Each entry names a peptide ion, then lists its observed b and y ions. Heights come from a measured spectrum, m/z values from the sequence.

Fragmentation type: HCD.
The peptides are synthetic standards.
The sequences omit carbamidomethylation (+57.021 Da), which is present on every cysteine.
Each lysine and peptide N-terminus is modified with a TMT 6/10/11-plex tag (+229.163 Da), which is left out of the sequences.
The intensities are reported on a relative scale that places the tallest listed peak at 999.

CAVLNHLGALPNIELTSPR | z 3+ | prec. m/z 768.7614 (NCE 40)
175.1190 190 y1
272.1717 120 y2
359.2037 140 y3
390.2009 110 b1
460.2514 60 y4
461.2380 230 b2
462.7498 290 b6 2+
519.2918 70 b7 2+
547.8026 200 b8 2+
560.3064 450 b3
573.3355 110 y5
583.3211 50 b9 2+
673.3904 440 b4
702.3781 80 y6
759.4254 100 y14 2+
787.4333 999 b5
815.4622 40 y7
924.4923 60 b6
929.5051 60 y8
973.5402 30 b16 2+
1026.5579 480 y9
1037.5763 20 b7
1139.6418 60 y10
1210.6790 40 y11
1267.7004 290 y12
1380.7845 110 y13

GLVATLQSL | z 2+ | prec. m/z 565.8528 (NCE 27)
132.1019 120 y1
219.1339 689 y2
347.1925 170 y3
400.2757 30 b2
499.3441 140 b3
561.3243 20 y5
570.3813 330 b4
671.4290 999 b5
784.5130 769 b6
912.5716 679 b7
999.6036 40 b8

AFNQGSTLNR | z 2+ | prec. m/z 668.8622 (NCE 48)
175.1190 779 y1
289.1619 120 y2
301.2073 999 b1
402.2459 110 y3
448.2757 549 b2
503.2936 70 y4
562.3187 539 b3
590.3256 60 y5
647.3471 120 y6
690.3773 170 b4
747.3987 290 b5
775.4057 50 y7
834.4307 170 b6
889.4486 90 y8
1036.5171 60 y9

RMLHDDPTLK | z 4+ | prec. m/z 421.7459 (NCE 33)
245.1835 10 y2 2+
256.4898 10 b4 3+
294.8321 30 b5 3+
333.1744 280 b6 3+
344.2338 20 y4 2+
365.5253 10 b7 3+
376.2757 659 y1
386.2713 20 b1
441.7445 180 b5 2+
489.3598 430 y2
499.2580 999 b6 2+
547.7844 110 b7 2+
590.4075 50 y3
598.3082 60 b8 2+
687.4603 20 y4

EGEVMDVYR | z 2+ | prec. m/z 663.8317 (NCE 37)
175.1190 569 y1
338.1823 80 y2
359.2128 140 b1
416.2343 50 b2
437.2507 729 y3
545.2769 330 b3
552.2776 50 y4
644.3453 320 b4
683.3181 40 y5
775.3857 110 b5
782.3865 110 y6
890.4127 999 b6
911.4291 20 y7
968.4506 210 y8
989.4811 150 b7
1152.5444 90 b8

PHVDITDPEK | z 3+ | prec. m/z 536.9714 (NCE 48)
232.6446 440 b2 2+
282.1788 110 b3 2+
301.6892 110 y3 2+
327.2230 40 b1
339.6923 969 b4 2+
376.2757 639 y1
464.2819 999 b2
505.3183 430 y2
563.3503 100 b3
602.3711 559 y3
678.3773 450 b4
717.3980 30 y4
791.4613 10 b5

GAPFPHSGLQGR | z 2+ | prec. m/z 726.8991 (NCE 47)
175.1190 390 y1
232.1404 120 y2
287.1917 969 b1
358.2288 999 b2
360.1990 70 y3
377.7014 60 y7 2+
418.7345 80 b6 2+
455.2816 180 b3
462.2505 60 b7 2+
473.2831 40 y4
490.7612 50 b8 2+
530.3045 150 y5
602.3500 959 b4
611.3325 30 b10 2+
617.3365 260 y6
754.3954 90 y7
851.4482 180 y8
1095.5695 100 y10

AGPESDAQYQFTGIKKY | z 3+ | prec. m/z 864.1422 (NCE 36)
120.0811 110 imm. F
301.2073 649 b1
358.2288 509 b2
448.8021 100 y3 2+
455.2816 30 b3
505.3441 70 y4 2+
533.8549 230 y5 2+
539.3391 310 y2
657.9129 170 y7 2+
671.3562 160 b5
721.9422 130 y8 2+
786.3831 999 b6
803.4739 160 y9 2+
857.4202 370 b7
867.5032 60 y10 2+
896.5970 250 y3
903.0217 180 y11 2+
960.5352 30 y12 2+
985.4788 569 b8
1004.0512 50 y13 2+
1009.6810 60 y4
1026.5437 50 b15 2+
1066.7025 250 y5
1068.5725 10 y14 2+
1117.0989 40 y15 2+
1145.6096 80 y16 2+
1148.5421 120 b9
1167.7501 200 y6
1276.6007 70 b10
1314.8186 120 y7
1423.6691 20 b11
1442.8772 40 y8
1605.9404 10 y9

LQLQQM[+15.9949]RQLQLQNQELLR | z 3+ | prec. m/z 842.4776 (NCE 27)
175.1190 30 y1
343.2543 20 b1
401.2871 10 y3
756.9296 10 b10 2+
843.4594 999 y13 2+